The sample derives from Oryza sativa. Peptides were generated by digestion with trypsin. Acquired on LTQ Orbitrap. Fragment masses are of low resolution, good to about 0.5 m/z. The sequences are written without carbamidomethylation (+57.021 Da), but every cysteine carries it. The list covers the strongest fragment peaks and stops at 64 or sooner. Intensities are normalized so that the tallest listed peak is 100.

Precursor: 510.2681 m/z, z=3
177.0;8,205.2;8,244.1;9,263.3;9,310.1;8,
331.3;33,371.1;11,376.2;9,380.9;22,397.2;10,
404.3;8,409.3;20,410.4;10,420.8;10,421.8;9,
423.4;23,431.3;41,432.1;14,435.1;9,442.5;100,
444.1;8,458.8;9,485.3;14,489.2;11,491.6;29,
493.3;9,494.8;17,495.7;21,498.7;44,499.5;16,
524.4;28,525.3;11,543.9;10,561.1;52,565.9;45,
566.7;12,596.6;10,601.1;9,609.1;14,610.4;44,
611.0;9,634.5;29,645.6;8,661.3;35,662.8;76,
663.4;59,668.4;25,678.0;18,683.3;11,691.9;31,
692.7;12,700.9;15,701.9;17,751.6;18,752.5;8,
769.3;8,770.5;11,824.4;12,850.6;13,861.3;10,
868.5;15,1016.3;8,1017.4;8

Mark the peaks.
442.5 = y12+++ | 662.8 = y12++ | 561.1 = b11++ | 565.9 = y10++ | 610.4 = b12++ | 431.3 = y7++ | 661.3 = y5 | 331.3 = y5++ | 691.9 = b13++ | 634.5 = y11++ | 491.6 = y13+++ | 524.4 = y4 | 668.4 = b7 | 380.9 = y6++ | 409.3 = y3 | 868.5 = b9 | 525.3 = y4 iso1 | 244.1 = b3-H2O | 435.1 = b9++ | 769.3 = b8 | 310.1 = y2 | 177.0 = a2 | 205.2 = b2

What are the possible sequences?
GFGHIGVTVHDVYK [near certain]